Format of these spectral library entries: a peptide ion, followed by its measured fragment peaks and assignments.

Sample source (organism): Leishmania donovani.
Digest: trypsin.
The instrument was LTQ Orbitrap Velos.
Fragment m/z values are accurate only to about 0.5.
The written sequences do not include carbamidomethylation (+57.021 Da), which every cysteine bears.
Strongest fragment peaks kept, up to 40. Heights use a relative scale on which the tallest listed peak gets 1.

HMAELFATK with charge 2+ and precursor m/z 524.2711
175.15 / 0.10
193.12 / 0.28
199.20 / 0.29
213.14 / 0.06
227.19 / 0.41
230.10 / 0.06 y2-H2O+
241.10 / 0.06 a2+
248.15 / 0.07 y2+
269.08 / 0.54 b2+
295.24 / 0.06
322.18 / 0.18 b3-H2O+
340.20 / 0.11 b3+
349.25 / 0.10
411.23 / 0.06
420.29 / 0.06
423.33 / 0.06
441.30 / 0.13
469.30 / 0.09 b4+
494.34 / 0.12
496.31 / 0.05
535.24 / 0.25
561.34 / 0.06 y5-H2O+
579.36 / 0.14 y5+
606.30 / 0.31
672.45 / 0.06
690.43 / 0.18 y6-H2O+
707.34 / 0.71
729.38 / 0.17 b6+
737.49 / 0.07
761.38 / 0.05 y7-H2O+
779.49 / 0.76 y7+
789.48 / 0.06
800.48 / 0.12 b7+
820.39 / 1.00
833.42 / 0.06
875.31 / 0.07
883.45 / 0.09 b8-H2O+
901.49 / 0.09 b8+
910.43 / 0.48 y8+
918.56 / 0.07
Confidence: very strong, 99%

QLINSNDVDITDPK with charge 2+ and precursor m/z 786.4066
226.10 / 0.14 y2-H2O+
244.16 / 0.49 y2+
338.24 / 0.13 b3-NH3+
359.20 / 0.13 y3+
375.26 / 0.14
444.21 / 0.18
452.29 / 0.14 b4-NH3+
460.23 / 0.37 y4+
510.12 / 0.17
573.35 / 0.31 y5+
601.25 / 0.22
648.22 / 0.14
688.36 / 0.47 y6+
689.58 / 0.15
706.35 / 0.16
729.79 / 0.14
733.35 / 0.14
740.39 / 0.15
742.21 / 0.14
750.45 / 0.24
756.38 / 0.21
758.47 / 0.22
837.33 / 0.13
878.81 / 0.14
898.46 / 0.21
902.50 / 0.38 y8+
928.47 / 0.14
930.84 / 0.14
957.78 / 0.14
965.54 / 0.19
984.48 / 0.16
1000.72 / 0.14
1001.43 / 0.14
1104.62 / 0.15
1126.65 / 0.13
1200.63 / 0.19 y11-NH3+
1217.47 / 0.85 y11+
1310.67 / 1.00 b12-H2O+
1328.55 / 0.51 b12+
1508.61 / 0.21
Confidence: very strong, 99%

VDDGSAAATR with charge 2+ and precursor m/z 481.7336
169.06 / 0.36
173.17 / 0.13
175.05 / 0.13 y1+
185.17 / 0.13
187.14 / 0.17 a2+
210.23 / 0.27
215.07 / 0.62 b2+
262.10 / 0.14
264.13 / 0.15
277.51 / 0.15
311.15 / 0.23
330.16 / 0.37 b3+
343.18 / 0.14
347.24 / 0.73 y3+
381.16 / 0.14
383.22 / 0.13
393.24 / 0.25
394.35 / 0.21
409.14 / 0.16
412.67 / 0.13
418.17 / 0.92 y4+
445.97 / 0.71
489.27 / 0.53 y5+
491.34 / 0.16
577.59 / 0.12
595.28 / 0.28
608.23 / 0.31
633.34 / 0.44 y7+
643.24 / 0.27
647.41 / 0.21
672.98 / 0.20
674.32 / 0.30
730.34 / 0.61
748.41 / 1.00 y8+
750.58 / 0.17
843.59 / 0.12
863.44 / 0.13 y9+
891.57 / 0.29
917.51 / 0.12
942.50 / 0.15
Confidence: very strong, 99%